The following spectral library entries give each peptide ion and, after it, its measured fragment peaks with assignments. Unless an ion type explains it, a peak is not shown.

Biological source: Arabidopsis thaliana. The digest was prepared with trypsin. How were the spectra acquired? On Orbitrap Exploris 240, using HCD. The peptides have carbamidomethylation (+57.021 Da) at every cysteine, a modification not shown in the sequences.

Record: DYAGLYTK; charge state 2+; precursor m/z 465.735
129.103 <24.1> = y1-H2O+, 130.087 <6.0> = y1-NH3+, 136.076 <37.5> = Y immonium, 147.113 <11.6> = y1+, 230.151 <3.6> = y2-H2O+,
242.151 <6.1> = internal AGL, 248.161 <15.5> = y2+, 251.103 <100.0> = a2+, 261.089 <2.5> = b2-H2O+, 265.119 <2.3> = internal YT,
279.099 <12.2> = b2+, 389.150 <1.9> = b4-H2O+, 411.225 <9.4> = y3+, 524.312 <2.3> = y4+, 581.331 <16.5> = y5+,
634.356 <2.0> = y6-H2O+, 652.368 <34.3> = y6+
How sure: secure

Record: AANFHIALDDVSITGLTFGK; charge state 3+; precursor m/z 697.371
110.072 <20.8> = H immonium, 115.087 <23.9> = a2+, 120.081 <60.3> = F immonium, 129.103 <32.7> = y1-H2O+, 130.087 <9.4> = y1-NH3+,
143.082 <14.4> = b2+, 147.113 <18.6> = y1+, 173.129 <47.2> = internal SI-CO, 186.124 <9.0> = y2-H2O+, 187.109 <14.1> = y2-NH3+,
187.145 <11.0> = internal IT-CO, 197.131 <11.5> = internal IT-H2O, 201.123 <17.9> = internal SI, 204.135 <25.1> = y2+, 215.141 <15.3> = internal IT,
344.146 <8.3> = internal LDD, 351.204 <34.3> = y3+, 452.252 <27.7> = y4+, 513.261 <12.1> = a5+, 534.759 <12.6> = b10++,
541.251 <20.9> = b5+, 618.811 <7.6> = b12-H2O++, 622.361 <56.1> = y6+, 627.812 <7.5> = b12++, 654.339 <32.8> = b6+,
723.407 <100.0> = y7+, 725.375 <30.6> = b7+, 836.493 <27.9> = y8+, 838.462 <14.9> = b8+, 923.526 <67.5> = y9+,
953.493 <12.3> = b9+, 1068.515 <73.8> = b10+, 1167.582 <15.8> = b11+, 1236.608 <33.3> = b12-H2O+, 1254.619 <11.9> = b12+
How sure: secure

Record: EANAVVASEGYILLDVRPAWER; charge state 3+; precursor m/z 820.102
136.076 <17.1> = Y immonium, 143.118 <5.1> = internal AV-CO, 158.093 <5.4> = y1-NH3+, 159.092 <8.1> = W immonium, 171.114 <5.1> = internal AV,
173.093 <8.0> = a2+, 175.119 <18.5> = y1+, 183.077 <9.3> = b2-H2O+, 186.088 <6.4> = internal AN, 201.088 <7.8> = b2+,
257.125 <4.6> = internal ANA, 285.158 <9.1> = internal NAV, 297.120 <33.5> = b3-H2O+, 315.130 <23.5> = b3+, 358.172 <5.6> = a4+,
368.158 <25.2> = b4-H2O+, 386.168 <27.8> = b4+, 457.252 <28.1> = y7++, 467.225 <7.4> = b5-H2O+, 485.236 <14.0> = b5+,
658.331 <6.8> = y5+, 794.435 <14.9> = y13++, 858.955 <10.3> = y14++, 902.478 <30.4> = y15++, 913.502 <25.6> = y7+,
937.994 <64.6> = y16++, 987.528 <100.0> = y17++, 1037.068 <29.5> = y18++, 1072.581 <12.3> = y19++, 1129.603 <4.9> = y20++
How sure: secure